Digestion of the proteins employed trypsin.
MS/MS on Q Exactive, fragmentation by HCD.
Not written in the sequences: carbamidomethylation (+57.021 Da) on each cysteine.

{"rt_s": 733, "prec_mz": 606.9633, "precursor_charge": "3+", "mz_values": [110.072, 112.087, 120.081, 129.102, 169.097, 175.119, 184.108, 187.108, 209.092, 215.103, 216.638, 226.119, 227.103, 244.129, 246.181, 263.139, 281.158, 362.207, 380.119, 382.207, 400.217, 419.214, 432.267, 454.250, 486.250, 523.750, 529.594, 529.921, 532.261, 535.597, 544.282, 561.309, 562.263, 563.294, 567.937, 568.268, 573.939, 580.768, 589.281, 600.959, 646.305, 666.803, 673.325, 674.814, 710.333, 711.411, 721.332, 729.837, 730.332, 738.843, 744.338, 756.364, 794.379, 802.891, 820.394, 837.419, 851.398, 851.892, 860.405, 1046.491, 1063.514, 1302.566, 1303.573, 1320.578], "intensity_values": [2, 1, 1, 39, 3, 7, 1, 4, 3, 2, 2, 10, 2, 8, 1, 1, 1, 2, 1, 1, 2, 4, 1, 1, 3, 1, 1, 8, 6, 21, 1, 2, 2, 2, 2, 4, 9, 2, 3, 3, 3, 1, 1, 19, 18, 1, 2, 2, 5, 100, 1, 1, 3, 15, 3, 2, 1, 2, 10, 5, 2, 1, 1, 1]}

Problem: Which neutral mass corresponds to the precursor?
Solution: 1817.868 Da; that is (m/z − 1.00728) times 3.

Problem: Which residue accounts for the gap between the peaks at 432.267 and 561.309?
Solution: The gap amounts to 129.042; the matching residue is glutamate (E) at residue mass 129.043.

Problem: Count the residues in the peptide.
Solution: The peptide is 16 residues long.

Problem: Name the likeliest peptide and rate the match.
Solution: VDKGAGNNPEFEETRR
How sure: 0.99
Next best: n/a

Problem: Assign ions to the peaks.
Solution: 175.119 (y1); 432.267 (y3); 216.638 (y3++); 561.309 (y4); 281.158 (y4++); 837.419 (y6); 419.214 (y6++); 1063.514 (y8); 532.261 (y8++); 589.281 (y9++); 646.305 (y10++); 674.814 (y11++); 710.333 (y12++); 738.843 (y13++); 802.891 (y14++); 535.597 (y14+++); 860.405 (y15++); 573.939 (y15+++); 215.103 (b2); 400.217 (b4); 756.364 (b8); 544.282 (y4-NH3); 673.325 (y5-NH3); 820.394 (y6-NH3); 1046.491 (y8-NH3); 523.750 (y8-NH3++); 580.768 (y9-NH3++); 729.837 (y13-H2O++); 730.332 (y13-NH3++); 794.379 (y14-NH3++); 851.398 (y15-H2O++); 851.892 (y15-NH3++); 382.207 (b4-H2O); 187.108 (a2); 600.959 (precursor-H2O+++); 209.092 (int(PE-H2O)); 227.103 (int(PE)); 244.129 (int(DK)); 112.087 (immonium R-NH3); 120.081 (immonium F)